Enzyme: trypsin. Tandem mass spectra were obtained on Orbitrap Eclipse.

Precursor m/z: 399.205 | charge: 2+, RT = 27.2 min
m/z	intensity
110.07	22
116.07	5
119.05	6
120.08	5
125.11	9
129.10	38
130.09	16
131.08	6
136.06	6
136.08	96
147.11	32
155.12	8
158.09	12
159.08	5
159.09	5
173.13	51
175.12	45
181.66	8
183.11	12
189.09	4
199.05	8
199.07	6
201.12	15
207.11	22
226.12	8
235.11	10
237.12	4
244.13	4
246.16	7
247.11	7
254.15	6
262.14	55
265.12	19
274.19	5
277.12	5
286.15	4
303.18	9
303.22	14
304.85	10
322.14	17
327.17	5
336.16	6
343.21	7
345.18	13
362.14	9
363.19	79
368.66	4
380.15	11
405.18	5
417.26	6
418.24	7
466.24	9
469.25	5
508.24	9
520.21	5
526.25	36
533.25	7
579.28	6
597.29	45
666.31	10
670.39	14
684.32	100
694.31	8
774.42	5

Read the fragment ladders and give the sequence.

With a charge of 2+, the precursor at m/z 399.205 amounts to 796.395 Da as a neutral molecule.

For the y series, read from the C-terminus and start from water plus a proton (19.018):
y1 147.11: +128.09 = K
y2 262.14: +115.03 = D
y3 363.19: +101.05 = T
y4 526.25: +163.06 = Y
y5 597.29: +71.04 = A
y6 684.32: +87.03 = S
End of the y ladder to MH+: 113.08 = L/I

It matches LSAYTDK, which is 796.397 Da by calculation. The masses do not tell L from I, so that choice is not read from the ladders.

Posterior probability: 99%
Marked peaks: {"y1": 147.11, "y2": 262.14, "y3": 363.19, "y4": 526.25, "y5": 597.29, "y6": 684.32, "b2": 201.12, "y1-H2O": 129.10, "y1-NH3": 130.09, "y2-H2O": 244.13, "y3-H2O": 345.18, "y4-H2O": 508.24, "y6-H2O": 666.31, "b2-H2O": 183.11, "b3-H2O": 254.15, "a2": 173.13, "int. SA-CO": 131.08, "int. SA": 159.08, "int. AY-CO": 207.11, "int. AY": 235.11, "int. YT-CO": 237.12, "int. YT-H2O": 247.11, "int. YT": 265.12, "int. SAY": 322.14, "int. YTD-H2O": 362.14, "int. YTD": 380.15, "imm. Y": 136.08}